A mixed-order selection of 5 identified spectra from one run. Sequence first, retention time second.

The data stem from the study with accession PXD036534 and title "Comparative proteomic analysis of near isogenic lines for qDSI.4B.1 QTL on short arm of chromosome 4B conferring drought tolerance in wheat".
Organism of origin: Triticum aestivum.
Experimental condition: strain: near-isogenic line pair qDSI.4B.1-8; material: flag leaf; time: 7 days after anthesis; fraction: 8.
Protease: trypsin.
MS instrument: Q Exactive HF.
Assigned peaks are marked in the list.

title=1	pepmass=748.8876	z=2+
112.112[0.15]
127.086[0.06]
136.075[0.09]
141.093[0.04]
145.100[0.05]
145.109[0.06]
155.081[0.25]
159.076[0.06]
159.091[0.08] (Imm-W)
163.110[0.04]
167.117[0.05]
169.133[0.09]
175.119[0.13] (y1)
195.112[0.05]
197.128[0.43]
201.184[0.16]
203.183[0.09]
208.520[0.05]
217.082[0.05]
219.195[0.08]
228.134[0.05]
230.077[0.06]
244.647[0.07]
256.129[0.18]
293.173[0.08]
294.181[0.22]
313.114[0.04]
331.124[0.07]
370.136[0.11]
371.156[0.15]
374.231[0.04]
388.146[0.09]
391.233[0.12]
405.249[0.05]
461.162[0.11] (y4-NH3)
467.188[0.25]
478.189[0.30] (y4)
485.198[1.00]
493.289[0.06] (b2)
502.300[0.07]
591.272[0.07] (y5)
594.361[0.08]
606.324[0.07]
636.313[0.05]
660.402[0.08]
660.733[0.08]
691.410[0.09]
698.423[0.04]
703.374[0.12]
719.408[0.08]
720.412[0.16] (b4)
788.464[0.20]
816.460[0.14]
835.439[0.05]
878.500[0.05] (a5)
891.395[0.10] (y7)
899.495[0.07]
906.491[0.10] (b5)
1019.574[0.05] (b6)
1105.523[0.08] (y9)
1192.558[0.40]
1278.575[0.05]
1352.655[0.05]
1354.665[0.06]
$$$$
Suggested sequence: (+304.21)-STINWIPC(+45.99)GR (very strong)
Elution time: 62.7 minutes

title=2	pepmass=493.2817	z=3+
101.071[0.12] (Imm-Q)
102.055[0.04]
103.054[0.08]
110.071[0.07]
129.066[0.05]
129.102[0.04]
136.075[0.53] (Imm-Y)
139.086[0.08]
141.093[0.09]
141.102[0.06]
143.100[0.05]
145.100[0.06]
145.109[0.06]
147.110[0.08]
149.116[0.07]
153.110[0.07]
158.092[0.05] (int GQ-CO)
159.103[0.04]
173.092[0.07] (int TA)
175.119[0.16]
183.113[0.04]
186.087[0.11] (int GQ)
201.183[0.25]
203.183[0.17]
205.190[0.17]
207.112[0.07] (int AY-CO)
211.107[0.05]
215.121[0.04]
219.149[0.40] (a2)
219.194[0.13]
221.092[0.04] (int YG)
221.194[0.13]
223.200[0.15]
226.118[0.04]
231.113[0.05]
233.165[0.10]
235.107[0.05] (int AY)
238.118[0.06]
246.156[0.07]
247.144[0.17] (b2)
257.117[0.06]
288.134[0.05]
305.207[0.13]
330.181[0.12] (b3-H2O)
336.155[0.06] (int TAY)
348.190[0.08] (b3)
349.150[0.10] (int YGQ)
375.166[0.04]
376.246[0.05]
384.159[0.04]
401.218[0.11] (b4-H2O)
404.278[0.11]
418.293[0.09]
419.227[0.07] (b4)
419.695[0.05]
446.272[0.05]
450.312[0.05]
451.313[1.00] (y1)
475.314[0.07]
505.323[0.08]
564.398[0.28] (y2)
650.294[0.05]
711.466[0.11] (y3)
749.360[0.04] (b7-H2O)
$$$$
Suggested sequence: FVTAYGQFLK(+304.21) (very strong)
Elution time: 54.1 minutes

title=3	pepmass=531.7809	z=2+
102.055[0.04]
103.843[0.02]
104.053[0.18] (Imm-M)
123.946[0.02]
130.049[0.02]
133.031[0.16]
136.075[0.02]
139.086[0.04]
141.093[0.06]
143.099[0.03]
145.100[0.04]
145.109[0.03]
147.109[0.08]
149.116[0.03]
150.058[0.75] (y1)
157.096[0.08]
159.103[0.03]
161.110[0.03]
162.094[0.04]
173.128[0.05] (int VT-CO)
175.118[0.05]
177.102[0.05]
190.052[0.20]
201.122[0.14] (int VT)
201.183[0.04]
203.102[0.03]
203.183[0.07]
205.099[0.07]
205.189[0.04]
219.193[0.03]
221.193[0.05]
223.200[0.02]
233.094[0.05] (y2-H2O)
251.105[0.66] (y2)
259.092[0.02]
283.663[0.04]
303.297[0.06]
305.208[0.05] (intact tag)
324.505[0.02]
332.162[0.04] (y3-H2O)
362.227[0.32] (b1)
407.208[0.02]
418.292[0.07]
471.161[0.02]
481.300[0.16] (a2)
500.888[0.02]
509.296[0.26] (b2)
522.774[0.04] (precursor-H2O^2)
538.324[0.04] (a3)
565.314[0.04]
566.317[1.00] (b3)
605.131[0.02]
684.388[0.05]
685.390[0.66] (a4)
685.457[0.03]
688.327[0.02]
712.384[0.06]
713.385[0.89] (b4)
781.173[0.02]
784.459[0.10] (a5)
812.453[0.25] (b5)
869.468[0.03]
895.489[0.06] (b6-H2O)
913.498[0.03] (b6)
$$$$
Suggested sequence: (+304.21)-GFGFVTM (very strong)
Elution time: 69.8 minutes

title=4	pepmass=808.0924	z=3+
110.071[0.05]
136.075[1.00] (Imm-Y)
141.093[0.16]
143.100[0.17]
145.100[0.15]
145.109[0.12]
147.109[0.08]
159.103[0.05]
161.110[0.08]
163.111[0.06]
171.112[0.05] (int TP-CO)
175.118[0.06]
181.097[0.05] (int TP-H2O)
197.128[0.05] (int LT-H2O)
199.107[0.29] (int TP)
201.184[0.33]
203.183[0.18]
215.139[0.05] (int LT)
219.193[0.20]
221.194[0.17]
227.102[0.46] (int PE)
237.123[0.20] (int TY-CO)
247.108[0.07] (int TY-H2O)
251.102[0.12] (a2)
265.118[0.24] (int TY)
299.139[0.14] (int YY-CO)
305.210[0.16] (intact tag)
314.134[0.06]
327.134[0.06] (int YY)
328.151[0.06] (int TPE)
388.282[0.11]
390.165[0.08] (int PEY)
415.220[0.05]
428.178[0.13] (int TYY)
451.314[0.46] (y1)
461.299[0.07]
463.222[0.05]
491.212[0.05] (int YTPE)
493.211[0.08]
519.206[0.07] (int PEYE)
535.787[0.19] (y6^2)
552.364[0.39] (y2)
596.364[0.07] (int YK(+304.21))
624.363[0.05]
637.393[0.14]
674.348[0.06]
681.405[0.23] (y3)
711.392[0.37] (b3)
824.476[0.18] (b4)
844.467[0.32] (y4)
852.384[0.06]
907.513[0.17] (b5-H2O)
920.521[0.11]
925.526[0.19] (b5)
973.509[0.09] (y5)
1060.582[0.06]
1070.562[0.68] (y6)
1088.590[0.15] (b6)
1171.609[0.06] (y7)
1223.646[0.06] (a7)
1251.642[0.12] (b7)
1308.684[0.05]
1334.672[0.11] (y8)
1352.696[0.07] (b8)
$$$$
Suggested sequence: DYK(+304.21)LTYYTPEYETK(+304.21) (very strong)
Elution time: 46.2 minutes

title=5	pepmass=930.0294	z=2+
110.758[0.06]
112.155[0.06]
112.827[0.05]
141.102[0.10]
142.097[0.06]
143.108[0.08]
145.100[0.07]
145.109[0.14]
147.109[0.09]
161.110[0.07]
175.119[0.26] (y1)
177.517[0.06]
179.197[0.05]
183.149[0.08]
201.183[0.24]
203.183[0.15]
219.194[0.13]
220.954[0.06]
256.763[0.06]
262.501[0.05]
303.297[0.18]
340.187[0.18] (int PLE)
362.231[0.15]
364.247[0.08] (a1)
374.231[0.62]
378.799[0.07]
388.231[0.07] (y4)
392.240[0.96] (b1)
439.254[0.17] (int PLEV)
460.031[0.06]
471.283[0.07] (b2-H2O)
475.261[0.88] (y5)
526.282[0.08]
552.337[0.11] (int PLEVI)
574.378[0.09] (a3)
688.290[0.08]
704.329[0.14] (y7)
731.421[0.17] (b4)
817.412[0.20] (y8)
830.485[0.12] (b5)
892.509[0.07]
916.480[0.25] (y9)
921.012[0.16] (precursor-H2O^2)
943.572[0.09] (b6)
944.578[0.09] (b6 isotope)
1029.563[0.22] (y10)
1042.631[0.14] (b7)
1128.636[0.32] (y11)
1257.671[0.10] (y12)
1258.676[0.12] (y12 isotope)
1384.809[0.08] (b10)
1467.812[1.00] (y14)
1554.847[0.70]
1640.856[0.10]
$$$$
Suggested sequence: (+304.21)-SPLEVIVINDSGGVR (very strong)
Elution time: 65.8 minutes